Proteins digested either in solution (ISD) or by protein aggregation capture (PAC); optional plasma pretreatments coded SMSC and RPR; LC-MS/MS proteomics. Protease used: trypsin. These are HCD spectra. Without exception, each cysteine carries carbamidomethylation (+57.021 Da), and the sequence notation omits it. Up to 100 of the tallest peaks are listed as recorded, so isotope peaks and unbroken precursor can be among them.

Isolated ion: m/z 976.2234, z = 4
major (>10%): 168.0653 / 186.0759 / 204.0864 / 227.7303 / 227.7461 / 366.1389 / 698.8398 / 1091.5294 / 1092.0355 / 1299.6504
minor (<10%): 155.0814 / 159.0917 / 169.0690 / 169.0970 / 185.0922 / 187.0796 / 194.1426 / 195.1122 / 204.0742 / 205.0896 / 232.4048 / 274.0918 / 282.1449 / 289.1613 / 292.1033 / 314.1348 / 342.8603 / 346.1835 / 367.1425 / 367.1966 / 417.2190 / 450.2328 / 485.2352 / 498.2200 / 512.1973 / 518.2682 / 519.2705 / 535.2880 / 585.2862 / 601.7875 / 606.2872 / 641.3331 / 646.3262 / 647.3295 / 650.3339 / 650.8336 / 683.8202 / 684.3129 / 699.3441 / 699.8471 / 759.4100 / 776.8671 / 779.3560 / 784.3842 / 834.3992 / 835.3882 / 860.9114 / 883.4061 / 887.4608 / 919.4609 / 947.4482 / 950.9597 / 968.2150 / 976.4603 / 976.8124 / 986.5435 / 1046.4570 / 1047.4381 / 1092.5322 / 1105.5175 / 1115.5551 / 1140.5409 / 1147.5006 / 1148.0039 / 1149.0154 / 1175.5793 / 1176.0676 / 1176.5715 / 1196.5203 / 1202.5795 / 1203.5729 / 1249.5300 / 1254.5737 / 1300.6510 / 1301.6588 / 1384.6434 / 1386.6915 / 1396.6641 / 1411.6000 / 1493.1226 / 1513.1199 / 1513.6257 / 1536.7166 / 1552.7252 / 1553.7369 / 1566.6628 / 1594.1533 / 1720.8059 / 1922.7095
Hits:
  QYLNSPPSPGVEDPAPAPPSPGVCTSPSEVQLQTAGGGR [0.90]
Modifications: only the fixed ones
Molecular formula: C167H261N47O59S
Calculated monoisotopic mass: 3900.8588 Da
Mass error: +1.4 ppm
Share of listed intensity explained: 23%
Bond coverage: 15 of 38
Stretches of unproven order: Q1-S5, P6-D13, P14-A15, P16-A17, P18-S20, P21-T25, P27-E29, G37-R39
Fragment matches: 1091.53 = y22^2, 1299.65 = y13, 1092.04 = y22^2 isotope, 1092.53 = y22^2 2nd isotope, 646.33 = y7, 1300.65 = y13 isotope, 518.27 = y6, 1552.73 = b15, 1175.58 = y24^2, 650.33 = y13^2, 887.46 = y9, 759.41 = y8, 1202.58 = y25-NH3^2, 1553.74 = b15 isotope, 346.18 = y4, 650.83 = y13^2 isotope, 950.96 = y19^2, 606.29 = b5, 986.54 = y10, 417.22 = y5, 1386.69 = y14, 289.16 = y3, 1720.81 = b17, 519.27 = y6 isotope, 1384.64 = b13, 1301.66 = y13 2nd isotope, 647.33 = y7 isotope, 641.33 = y13-H2O^2